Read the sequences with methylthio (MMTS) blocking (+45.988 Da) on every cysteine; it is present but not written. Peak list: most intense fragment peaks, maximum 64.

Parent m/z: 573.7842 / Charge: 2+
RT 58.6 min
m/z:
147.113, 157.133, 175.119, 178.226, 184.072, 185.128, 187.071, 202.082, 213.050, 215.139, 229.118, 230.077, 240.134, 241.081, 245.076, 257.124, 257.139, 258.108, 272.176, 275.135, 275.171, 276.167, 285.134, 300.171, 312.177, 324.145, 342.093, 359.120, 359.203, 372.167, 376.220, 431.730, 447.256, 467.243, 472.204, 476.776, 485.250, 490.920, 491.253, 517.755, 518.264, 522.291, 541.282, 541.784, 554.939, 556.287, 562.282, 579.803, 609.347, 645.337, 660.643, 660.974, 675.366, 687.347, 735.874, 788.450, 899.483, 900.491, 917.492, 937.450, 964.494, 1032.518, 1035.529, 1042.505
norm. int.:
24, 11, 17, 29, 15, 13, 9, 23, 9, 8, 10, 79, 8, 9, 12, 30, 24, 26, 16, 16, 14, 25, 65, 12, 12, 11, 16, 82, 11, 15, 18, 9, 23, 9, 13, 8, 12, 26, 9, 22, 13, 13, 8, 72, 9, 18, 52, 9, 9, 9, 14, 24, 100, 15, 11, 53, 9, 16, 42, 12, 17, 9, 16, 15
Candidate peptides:
* NDEIIDATQK, probability 0.99
Modifications: none | Elemental formula: C47H79N13O20 | Calculated monoisotopic mass: 1145.5564 Da | Precursor error: -2.3 ppm | Explained intensity: 44% | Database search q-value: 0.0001 | Protein match: Histone-lysine N-methyltransferase SETD2 (Setd2, E9Q5F9) | Taxon: Mus musculus | Order taken from the database: none
Peak labels:
* 147.113 = y1
* 187.071 = internal DA
* 202.082 = a2
* 213.050 = b2-NH3
* 229.118 = internal ID
* 230.077 = b2
* 245.076 = internal DE
* 275.171 = y2
* 342.093 = b3-NH3
* 359.120 = b3
* 376.220 = y3
* 447.256 = y4
* 472.204 = b4
* 562.282 = y5
* 675.366 = y6
* 788.450 = y7
* 899.483 = y8-H2O
* 917.492 = y8
* 1032.518 = y9

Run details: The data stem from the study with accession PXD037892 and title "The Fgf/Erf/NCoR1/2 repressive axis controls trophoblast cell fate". The material is from Mus musculus. Protein cleavage by trypsin. Fragmentation | HCD.